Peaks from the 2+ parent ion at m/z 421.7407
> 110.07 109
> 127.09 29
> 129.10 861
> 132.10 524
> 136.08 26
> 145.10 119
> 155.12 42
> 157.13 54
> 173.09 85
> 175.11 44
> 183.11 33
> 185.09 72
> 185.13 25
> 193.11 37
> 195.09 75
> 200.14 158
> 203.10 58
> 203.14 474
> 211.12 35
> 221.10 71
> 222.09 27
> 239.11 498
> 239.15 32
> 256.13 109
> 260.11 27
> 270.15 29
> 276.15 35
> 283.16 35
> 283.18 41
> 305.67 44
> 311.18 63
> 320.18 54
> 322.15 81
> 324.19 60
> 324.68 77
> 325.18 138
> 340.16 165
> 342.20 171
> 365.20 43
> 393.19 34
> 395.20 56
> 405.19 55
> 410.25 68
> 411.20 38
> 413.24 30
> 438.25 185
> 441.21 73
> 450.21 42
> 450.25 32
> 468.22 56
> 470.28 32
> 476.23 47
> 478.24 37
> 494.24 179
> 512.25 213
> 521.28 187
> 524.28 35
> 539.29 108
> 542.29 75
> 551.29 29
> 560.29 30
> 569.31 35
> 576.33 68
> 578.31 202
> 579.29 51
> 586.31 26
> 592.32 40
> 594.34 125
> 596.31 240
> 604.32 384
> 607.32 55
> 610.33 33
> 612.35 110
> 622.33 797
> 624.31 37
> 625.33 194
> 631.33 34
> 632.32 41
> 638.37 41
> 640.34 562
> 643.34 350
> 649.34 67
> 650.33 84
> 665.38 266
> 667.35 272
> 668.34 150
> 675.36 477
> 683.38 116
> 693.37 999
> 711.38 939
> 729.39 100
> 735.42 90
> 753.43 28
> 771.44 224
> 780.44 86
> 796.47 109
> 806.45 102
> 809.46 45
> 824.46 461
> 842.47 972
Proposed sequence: AKTHTTAL
Confidence in the match: 0.99
Calculated monoisotopic mass: 841.4658 Da
Mass error: +1.3 ppm
Share of listed intensity explained: 50%
Taxon: Homo sapiens
Measured neutral mass: 841.467 Da
Stretches of unproven order: none
Peak labels:
* 132.10 = y1
* 203.14 = y2
* 542.29 = y5
* 643.34 = y6
* 771.44 = y7
* 200.14 = b2
* 438.25 = b4
* 539.29 = b5
* 270.15 = b5^2
* 640.34 = b6
* 711.38 = b7
* 185.13 = y2-H2O
* 524.28 = y5-H2O
* 625.33 = y6-H2O
* 753.43 = y7-H2O
* 183.11 = b2-NH3
* 283.18 = b3-H2O
* 521.28 = b5-H2O
* 622.33 = b6-H2O
* 693.37 = b7-H2O
* 410.25 = a4
* 612.35 = a6
* 683.38 = a7
* 842.47 = p
* 322.15 = internal THT-H2O
* 340.16 = internal THT
* 411.20 = internal HTTA
* 441.21 = internal THTT
* 110.07 = immonium H

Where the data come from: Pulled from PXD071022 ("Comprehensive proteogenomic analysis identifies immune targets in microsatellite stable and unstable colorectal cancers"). The sample is from Homo sapiens. No protease digestion was performed before the peptides were measured. Acquisition instrument: Orbitrap Ascend.